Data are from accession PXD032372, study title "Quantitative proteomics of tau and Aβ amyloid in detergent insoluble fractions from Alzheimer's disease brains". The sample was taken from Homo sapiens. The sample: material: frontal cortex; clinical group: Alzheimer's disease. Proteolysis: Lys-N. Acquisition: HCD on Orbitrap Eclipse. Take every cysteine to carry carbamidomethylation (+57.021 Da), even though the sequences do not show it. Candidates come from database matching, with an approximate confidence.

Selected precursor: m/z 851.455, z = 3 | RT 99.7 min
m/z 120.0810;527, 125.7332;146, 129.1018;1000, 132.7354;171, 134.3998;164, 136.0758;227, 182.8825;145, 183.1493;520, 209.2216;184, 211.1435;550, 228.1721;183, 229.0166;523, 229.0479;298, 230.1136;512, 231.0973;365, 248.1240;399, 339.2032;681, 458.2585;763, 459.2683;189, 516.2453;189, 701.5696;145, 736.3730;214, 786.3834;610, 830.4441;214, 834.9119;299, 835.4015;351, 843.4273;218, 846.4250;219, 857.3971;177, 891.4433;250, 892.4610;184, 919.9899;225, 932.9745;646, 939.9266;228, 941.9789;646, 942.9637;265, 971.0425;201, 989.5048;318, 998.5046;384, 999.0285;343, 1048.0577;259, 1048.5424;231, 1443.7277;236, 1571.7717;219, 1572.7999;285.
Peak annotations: 458.26 y4, 339.20 internal PIQ, 932.97 b16-18^2+, 941.98 b16^2+, 786.38 b13^2+, 211.14 internal PL, 120.08 Imm-F, 183.15 internal PL-28, 230.11 y2-18, 248.12 y2, 998.50 b17^2+, 231.10 y2-17, 989.50 b17-18^2+, 834.91 b14^2+, 1048.06 b18^2+, 891.44 b15^2+, 136.08 Imm-Y, 1571.77 b13
Peptide matches:
1) KYNFNNRGSLTFEPLTLVPIQT (confidence 90%)
Modifications: none
Monoisotopic mass: 2551.3435 Da
Intensity explained: 54%
Cleavages seen: 7 of 21
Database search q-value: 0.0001
Taxon: Homo sapiens
Observed mass: 2551.343 Da
Order not fixed by the main ion series: K1-E13, P19-I20, Q21-T22